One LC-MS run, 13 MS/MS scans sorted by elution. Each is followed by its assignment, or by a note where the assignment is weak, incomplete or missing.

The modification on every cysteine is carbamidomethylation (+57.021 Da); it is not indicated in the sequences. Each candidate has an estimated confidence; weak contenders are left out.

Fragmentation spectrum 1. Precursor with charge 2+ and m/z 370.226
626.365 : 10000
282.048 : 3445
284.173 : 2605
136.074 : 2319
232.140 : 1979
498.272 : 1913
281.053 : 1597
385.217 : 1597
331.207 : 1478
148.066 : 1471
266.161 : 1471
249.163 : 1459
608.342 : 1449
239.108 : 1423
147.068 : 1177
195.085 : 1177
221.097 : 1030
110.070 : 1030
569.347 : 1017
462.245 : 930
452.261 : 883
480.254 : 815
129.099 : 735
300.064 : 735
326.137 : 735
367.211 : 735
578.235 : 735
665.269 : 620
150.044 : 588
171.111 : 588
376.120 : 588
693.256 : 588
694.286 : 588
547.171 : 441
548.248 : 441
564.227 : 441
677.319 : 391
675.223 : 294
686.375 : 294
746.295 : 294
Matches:
* IGALTHK 0.45
Labelled peaks:
626.365,y6
284.173,y2
385.217,y3
266.161,y2-H2O
608.342,y6-H2O
110.070,H immonium
569.347,y5
367.211,y3-H2O
171.111,b2

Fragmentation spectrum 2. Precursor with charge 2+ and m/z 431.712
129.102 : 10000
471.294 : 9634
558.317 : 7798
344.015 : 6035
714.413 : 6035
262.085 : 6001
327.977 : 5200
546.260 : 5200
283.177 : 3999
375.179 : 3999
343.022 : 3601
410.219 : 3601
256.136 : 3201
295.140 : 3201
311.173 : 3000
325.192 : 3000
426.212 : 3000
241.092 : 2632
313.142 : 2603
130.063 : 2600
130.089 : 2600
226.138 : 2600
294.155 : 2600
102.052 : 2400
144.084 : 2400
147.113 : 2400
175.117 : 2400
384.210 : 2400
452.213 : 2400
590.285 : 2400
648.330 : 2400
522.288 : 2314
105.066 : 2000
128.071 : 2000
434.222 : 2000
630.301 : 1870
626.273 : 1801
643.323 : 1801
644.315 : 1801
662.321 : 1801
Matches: unknown

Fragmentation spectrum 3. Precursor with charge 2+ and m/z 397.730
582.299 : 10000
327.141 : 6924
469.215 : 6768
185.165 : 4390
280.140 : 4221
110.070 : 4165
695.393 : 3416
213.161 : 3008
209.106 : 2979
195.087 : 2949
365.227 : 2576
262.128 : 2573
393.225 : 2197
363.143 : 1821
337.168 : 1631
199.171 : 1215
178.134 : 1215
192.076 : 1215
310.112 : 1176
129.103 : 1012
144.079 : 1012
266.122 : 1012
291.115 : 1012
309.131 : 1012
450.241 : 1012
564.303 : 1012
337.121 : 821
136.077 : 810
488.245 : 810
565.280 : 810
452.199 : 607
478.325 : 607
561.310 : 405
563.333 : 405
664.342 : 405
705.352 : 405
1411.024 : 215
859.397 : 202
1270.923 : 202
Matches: not identified

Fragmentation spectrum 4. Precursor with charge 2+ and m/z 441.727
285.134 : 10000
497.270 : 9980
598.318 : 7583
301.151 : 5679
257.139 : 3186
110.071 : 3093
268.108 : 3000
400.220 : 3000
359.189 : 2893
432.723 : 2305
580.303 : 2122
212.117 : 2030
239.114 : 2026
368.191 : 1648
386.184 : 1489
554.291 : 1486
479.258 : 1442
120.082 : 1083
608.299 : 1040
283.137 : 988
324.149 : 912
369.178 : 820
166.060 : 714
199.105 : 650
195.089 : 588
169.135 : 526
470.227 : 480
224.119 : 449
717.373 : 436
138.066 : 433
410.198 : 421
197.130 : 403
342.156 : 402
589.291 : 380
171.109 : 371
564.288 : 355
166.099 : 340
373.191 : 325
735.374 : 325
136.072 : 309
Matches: no peptide assigned

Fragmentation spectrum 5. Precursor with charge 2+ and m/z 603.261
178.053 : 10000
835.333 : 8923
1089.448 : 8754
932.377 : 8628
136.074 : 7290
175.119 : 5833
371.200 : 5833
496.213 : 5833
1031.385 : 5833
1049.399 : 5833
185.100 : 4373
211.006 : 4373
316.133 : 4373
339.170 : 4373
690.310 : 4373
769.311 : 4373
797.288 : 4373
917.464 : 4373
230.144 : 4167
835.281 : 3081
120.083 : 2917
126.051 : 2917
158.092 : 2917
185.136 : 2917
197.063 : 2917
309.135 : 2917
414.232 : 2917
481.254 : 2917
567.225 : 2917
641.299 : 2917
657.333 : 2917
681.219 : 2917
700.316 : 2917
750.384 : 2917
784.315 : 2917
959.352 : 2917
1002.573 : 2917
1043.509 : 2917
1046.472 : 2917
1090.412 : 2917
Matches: not identified

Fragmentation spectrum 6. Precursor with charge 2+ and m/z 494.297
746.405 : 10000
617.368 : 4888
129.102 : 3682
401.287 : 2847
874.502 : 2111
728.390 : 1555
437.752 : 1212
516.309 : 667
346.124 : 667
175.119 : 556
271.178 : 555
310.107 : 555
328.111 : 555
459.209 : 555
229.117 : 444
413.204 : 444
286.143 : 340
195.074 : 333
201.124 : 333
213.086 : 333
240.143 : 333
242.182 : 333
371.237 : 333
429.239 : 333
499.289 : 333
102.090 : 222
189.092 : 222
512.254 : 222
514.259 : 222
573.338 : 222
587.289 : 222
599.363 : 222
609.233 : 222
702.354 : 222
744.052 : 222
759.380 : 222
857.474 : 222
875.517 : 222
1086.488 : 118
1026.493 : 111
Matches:
* IKETDIIR 0.95
Protein: Polypeptide N-acetylgalactosaminyltransferase (GALNT5, G1SWQ5)
Organism: Oryctolagus cuniculus
Labelled peaks:
746.405,y6
617.368,y5
401.287,y3
874.502,y7
728.390,y6-H2O
437.752,y7 2+
516.309,y4
346.124,internal-ETD
175.119,y1
271.178,y2-NH3
328.111,internal-ETD-H2O
459.209,internal-ETDI
229.117,internal-DI
201.124,internal-DI-CO
242.182,b2
429.239,y7-NH3 2+
499.289,y4-NH3
599.363,y5-H2O
857.474,y7-NH3

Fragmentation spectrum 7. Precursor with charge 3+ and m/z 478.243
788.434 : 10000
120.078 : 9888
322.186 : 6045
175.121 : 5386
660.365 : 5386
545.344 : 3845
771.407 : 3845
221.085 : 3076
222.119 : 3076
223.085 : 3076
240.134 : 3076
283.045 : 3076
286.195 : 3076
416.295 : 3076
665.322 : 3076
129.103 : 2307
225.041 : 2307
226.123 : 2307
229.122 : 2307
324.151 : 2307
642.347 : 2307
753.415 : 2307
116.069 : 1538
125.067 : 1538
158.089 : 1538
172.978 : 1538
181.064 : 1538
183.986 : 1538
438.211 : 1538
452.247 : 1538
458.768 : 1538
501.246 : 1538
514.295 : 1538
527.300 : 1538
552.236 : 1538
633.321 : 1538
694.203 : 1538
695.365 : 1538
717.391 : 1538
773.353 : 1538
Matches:
* (-17.03)-QEFEKQDELKR 0.75
Labelled peaks:
788.434,y6
175.121,y1
660.365,y5
545.344,y4
771.407,y6-NH3
286.195,y2-NH3
416.295,y3
458.768,y7 2+
773.353,b6

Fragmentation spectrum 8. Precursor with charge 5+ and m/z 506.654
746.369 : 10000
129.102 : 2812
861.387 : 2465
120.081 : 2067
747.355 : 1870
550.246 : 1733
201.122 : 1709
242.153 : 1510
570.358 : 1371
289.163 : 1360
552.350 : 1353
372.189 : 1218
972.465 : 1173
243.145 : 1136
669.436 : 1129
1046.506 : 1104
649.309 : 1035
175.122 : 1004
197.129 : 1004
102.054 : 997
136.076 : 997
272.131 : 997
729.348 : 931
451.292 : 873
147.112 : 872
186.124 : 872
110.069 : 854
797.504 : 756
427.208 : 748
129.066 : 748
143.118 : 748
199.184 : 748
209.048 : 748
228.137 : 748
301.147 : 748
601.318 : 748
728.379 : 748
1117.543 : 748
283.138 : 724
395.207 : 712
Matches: unidentified

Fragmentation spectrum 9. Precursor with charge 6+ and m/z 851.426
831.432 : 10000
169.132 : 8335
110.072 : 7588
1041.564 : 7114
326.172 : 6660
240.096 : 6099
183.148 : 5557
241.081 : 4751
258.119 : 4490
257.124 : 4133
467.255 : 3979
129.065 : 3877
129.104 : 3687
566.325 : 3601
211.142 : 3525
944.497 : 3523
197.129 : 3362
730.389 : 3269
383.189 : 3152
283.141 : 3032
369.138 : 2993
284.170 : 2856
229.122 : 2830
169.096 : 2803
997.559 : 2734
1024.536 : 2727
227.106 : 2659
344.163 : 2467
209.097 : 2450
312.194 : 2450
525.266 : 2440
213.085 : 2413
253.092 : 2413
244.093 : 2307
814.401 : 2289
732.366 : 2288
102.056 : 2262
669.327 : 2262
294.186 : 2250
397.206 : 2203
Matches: unassigned

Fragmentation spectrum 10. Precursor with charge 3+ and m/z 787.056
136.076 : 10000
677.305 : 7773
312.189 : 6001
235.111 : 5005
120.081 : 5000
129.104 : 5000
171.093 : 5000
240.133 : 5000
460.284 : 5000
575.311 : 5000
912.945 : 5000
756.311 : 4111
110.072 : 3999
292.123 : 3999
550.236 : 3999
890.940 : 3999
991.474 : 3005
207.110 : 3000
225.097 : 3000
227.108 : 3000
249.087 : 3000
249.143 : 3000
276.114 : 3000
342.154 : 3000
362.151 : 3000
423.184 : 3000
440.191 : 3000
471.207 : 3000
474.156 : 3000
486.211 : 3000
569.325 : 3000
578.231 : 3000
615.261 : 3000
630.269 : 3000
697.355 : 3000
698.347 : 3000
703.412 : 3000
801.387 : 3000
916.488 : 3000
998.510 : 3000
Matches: not identified

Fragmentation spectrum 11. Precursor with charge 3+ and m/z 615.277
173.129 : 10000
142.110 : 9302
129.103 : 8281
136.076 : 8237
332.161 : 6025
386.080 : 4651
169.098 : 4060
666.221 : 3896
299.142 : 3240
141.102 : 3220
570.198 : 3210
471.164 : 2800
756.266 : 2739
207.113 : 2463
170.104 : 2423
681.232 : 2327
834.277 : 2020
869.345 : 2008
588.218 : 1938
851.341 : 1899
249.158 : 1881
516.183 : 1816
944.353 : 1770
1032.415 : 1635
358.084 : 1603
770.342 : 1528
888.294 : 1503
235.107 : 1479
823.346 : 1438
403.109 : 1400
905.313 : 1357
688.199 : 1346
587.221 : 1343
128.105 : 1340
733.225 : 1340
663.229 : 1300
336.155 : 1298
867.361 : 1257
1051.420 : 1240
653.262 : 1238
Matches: not identified

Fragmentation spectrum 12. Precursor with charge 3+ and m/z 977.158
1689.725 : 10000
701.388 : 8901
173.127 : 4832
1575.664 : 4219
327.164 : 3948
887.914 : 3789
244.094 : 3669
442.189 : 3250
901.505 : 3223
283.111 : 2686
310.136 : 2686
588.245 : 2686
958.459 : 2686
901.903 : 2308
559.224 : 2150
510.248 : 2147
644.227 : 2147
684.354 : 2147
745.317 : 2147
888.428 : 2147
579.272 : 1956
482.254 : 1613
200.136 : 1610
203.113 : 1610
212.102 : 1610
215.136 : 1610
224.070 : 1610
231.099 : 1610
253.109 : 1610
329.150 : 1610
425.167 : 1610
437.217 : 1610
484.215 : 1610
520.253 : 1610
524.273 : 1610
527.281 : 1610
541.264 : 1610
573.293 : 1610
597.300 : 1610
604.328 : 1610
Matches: unidentified

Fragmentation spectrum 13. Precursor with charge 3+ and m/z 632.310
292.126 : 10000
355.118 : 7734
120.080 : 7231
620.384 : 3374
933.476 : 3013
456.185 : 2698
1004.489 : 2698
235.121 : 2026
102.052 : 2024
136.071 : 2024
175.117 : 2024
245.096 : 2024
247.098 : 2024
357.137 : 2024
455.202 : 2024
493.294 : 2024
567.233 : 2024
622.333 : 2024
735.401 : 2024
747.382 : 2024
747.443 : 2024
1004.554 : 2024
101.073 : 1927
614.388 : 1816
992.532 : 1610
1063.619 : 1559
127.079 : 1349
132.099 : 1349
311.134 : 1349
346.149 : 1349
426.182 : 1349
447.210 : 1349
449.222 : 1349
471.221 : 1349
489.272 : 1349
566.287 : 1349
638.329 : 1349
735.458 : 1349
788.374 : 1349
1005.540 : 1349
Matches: none found

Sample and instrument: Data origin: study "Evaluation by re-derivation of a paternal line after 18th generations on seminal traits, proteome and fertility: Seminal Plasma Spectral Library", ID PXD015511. The specimen is from Oryctolagus cuniculus. The proteins had been digested by trypsin. Analysis was carried out on TripleTOF 5600.